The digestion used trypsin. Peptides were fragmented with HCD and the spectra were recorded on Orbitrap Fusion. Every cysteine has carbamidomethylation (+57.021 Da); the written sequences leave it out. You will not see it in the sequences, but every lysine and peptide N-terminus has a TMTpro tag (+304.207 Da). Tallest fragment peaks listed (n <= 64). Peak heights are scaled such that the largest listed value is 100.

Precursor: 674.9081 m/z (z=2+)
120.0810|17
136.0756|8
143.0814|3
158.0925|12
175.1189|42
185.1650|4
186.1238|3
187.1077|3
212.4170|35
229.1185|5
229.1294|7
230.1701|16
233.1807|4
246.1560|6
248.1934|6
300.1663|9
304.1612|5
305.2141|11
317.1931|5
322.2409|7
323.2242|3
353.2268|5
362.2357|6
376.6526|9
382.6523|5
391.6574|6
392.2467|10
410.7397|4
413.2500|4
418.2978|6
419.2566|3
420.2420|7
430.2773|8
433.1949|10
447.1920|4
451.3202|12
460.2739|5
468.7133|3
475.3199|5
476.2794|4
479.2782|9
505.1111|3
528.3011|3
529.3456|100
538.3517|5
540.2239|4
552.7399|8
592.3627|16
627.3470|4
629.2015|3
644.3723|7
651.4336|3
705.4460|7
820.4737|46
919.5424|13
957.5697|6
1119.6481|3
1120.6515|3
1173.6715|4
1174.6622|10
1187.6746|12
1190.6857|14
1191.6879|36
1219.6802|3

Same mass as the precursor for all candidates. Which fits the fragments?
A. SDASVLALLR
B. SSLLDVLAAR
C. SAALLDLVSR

Final answer: B, SSLLDVLAAR. The b and y ion matches total 3 for A, 13 for B and 3 for C.

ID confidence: very high, 99%
Peak assignments: int(AA) (143.0814) | y1-NH3 (158.0925) | y1 (175.1189) | int(LD) (229.1185) | y2-NH3 (229.1294) | y2 (246.1560) | y3-NH3 (300.1663) | whole tag (305.2141) | y3 (317.1931) | b1 (392.2467) | y4-NH3 (413.2500) | y4 (430.2773) | b2 (479.2782) | y5 (529.3456) | b3 (592.3627) | y6-NH3 (627.3470) | y6 (644.3723) | b4 (705.4460) | b5 (820.4737) | b6 (919.5424) | y9 (957.5697)